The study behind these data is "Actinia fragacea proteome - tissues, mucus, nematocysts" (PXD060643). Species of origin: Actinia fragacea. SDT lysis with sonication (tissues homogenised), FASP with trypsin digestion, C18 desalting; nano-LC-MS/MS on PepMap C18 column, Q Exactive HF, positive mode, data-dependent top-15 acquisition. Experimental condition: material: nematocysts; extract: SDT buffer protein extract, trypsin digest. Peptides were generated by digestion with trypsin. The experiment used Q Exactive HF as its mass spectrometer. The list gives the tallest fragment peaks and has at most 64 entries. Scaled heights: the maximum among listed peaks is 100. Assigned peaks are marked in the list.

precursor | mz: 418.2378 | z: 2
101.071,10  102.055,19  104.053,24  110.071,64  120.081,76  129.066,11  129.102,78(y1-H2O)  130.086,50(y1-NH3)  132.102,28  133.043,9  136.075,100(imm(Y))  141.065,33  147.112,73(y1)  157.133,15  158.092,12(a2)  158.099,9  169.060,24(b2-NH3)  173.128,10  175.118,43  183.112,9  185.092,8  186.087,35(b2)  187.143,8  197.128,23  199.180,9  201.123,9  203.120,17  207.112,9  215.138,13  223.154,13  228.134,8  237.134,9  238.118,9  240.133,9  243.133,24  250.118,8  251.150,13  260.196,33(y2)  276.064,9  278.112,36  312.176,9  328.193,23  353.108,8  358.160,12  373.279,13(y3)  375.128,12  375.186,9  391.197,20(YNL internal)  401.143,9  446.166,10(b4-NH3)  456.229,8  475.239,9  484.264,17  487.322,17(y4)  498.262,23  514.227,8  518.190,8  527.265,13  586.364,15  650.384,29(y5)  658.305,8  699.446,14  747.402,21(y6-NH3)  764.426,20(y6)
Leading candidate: ANYNLLK (secure, 99%)
Chemical formula: C38H62N10O11
Precursor mass error: +1.3 ppm
Intensity explained: 40%
Backbone bonds with an ion: 6 of 6
Observed mass: 834.461 Da
Order not fixed by the main ion series: none